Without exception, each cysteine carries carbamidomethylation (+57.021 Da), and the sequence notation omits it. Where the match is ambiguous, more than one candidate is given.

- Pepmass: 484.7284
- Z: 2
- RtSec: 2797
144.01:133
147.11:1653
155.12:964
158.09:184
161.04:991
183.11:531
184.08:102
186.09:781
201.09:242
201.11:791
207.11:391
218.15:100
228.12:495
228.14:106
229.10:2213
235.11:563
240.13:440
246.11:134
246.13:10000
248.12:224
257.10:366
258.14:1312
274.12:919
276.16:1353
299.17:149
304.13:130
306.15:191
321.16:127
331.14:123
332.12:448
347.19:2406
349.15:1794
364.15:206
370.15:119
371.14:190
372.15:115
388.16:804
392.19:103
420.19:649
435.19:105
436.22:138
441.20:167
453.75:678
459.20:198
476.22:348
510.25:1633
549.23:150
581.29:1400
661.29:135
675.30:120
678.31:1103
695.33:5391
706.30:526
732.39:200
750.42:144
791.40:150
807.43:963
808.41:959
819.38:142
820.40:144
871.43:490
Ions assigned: 147.11 (y1 +K); 276.16 (y2 +E); 347.19 (y3 +A); 510.25 (y4 +Y); 581.29 (y5 +A); 695.33 (y6 +N); 808.41 (y7 +L); 274.12 (b2 +CL); 388.16 (b3 +N); 459.20 (b4 +A); 258.14 (y2-H2O); 678.31 (y6-NH3); 370.15 (b3-H2O); 371.14 (b3-NH3); 675.30 (b6-H2O); 246.13 (a2); 158.09 (int. NA-CO); 186.09 (int. NA); 201.09 (int. AE); 207.11 (int. AY-CO); 228.14 (int. LN); 235.11 (int. AY); 299.17 (int. LNA); 306.15 (int. AYA); 349.15 (int. NAY); 364.15 (int. YAE); 420.19 (int. NAYA)
Top candidate: CLNAYAEK - confident, 99%
Mods: only the fixed ones
Chemical formula: C41H65N11O14S
Share of listed intensity explained: 73%
Bonds covered: 7 of 7
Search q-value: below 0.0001
Protein match: Large ribosomal subunit protein uL10 (rplJ, Q6MJ05)
Protein's organism: Bdellovibrio bacteriovorus
Residues the ladder does not order: none

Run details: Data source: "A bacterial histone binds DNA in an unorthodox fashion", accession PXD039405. The sample was digested using trypsin. Fragmentation was done with HCD.